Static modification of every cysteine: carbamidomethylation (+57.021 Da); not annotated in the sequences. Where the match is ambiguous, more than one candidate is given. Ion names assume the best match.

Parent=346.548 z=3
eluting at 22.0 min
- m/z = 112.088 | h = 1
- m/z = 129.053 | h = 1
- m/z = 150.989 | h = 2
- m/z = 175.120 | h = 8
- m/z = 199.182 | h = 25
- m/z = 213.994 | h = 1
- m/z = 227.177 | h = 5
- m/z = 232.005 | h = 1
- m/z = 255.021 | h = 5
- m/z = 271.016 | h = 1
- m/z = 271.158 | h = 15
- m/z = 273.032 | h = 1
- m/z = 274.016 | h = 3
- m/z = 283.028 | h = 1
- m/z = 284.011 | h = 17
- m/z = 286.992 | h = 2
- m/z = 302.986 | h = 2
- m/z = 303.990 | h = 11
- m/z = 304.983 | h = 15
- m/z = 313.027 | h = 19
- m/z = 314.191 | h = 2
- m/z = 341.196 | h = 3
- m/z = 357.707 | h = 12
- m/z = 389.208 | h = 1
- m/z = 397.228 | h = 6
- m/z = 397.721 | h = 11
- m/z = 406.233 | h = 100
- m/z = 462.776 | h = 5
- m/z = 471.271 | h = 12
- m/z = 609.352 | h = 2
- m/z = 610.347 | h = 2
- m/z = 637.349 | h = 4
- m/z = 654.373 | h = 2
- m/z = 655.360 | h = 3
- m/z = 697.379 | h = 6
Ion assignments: 112.09 [imm R-NH3], 175.12 [y1], 199.18 [a2], 227.18 [b2], 271.16 [y7³⁺], 314.19 [y5²⁺], 341.20 [PSR internal], 357.71 [y6²⁺], 397.23 [y7-H2O²⁺], 397.72 [y7-NH3²⁺], 406.23 [y7²⁺], 462.78 [y8²⁺], 471.27 [y4], 610.35 [y5-NH3], 637.35 [PSRPAQ internal], 697.38 [y6-NH3]
Peptide call: LLPSRPAQR, firm, 99%
Calculated mass: 1036.6142 Da | Intensity explained: 70% | Cleavages seen: 6 of 8 | Protein: G patch domain-containing protein 2-like (GPATCH2L, Q9NWQ4) | Residues: 293-301 | Protein's organism: Homo sapiens | Order not fixed by the main ion series: P6-Q8

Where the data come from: Sample: Homo sapiens. The data were collected using HCD fragmentation.